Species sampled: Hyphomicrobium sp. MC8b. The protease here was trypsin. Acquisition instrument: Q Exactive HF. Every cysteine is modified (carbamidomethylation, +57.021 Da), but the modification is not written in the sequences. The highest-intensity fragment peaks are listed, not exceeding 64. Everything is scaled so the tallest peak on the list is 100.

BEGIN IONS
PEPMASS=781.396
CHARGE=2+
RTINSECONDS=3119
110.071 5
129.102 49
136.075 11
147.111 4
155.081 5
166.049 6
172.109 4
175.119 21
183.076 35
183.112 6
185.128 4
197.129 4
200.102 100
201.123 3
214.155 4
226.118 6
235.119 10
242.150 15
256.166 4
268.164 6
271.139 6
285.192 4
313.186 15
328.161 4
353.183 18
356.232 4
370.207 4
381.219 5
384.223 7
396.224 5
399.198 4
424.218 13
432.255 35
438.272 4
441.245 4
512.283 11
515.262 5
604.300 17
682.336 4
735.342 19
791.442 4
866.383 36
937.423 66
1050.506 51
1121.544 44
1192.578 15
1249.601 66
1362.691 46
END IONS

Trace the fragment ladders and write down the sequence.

Neutral mass 1560.777 Da (precursor m/z 781.396, 2+).

y ladder, read from the C-terminal end, beginning with water plus a proton (19.018):
y1 175.119: +156.101 = R
y3 432.255: +257.136 = possibly A + W, or E + K, or R + T (order not shown)
y5 604.300: +172.045 = possibly D + G (order not shown)
y6 735.342: +131.042 = M
y7 866.383: +131.041 = M
y8 937.423: +71.040 = A
y9 1050.506: +113.083 = L/I
y10 1121.544: +71.038 = A
y11 1192.578: +71.034 = A
y12 1249.601: +57.023 = G
y13 1362.691: +113.090 = L/I
Subtracting the last y ion from MH+: 199.09 = possibly A + Q (order not shown)

We read the b series from the N-terminus, starting from a proton (1.007):
b2 200.102: +199.095 = possibly A + Q (order not shown)
b3 313.186: +113.084 = L/I
b4 370.207: +57.021 = G
b5 441.245: +71.038 = A
b6 512.283: +71.038 = A

Putting the steps together: [199.095 Da]LGAALAMM[172.045 Da][257.136 Da]R. This is not a full sequence. Each L may be isoleucine.

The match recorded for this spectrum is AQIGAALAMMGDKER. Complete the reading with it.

The gap of 199.095 is AQ, calculated 199.096.
The gap of 172.045 is GD, calculated 172.048.
The gap of 257.136 is KE, calculated 257.138.
Its calculated mass is 1560.775 Da, and the precursor gives 1560.777.

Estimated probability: 0.99
Peak identities: 175.119 -> y1 | 432.255 -> y3 | 604.300 -> y5 | 735.342 -> y6 | 866.383 -> y7 | 937.423 -> y8 | 1050.506 -> y9 | 1121.544 -> y10 | 1192.578 -> y11 | 1249.601 -> y12 | 1362.691 -> y13 | 200.102 -> b2 | 313.186 -> b3 | 370.207 -> b4 | 441.245 -> b5 | 512.283 -> b6 | 183.076 -> b2-NH3 | 353.183 -> b4-NH3 | 424.218 -> b5-NH3 | 172.109 -> a2 | 285.192 -> a3 | 185.128 -> internal-AL | 214.155 -> internal-QI-CO | 242.150 -> internal-QI | 256.166 -> internal-AAL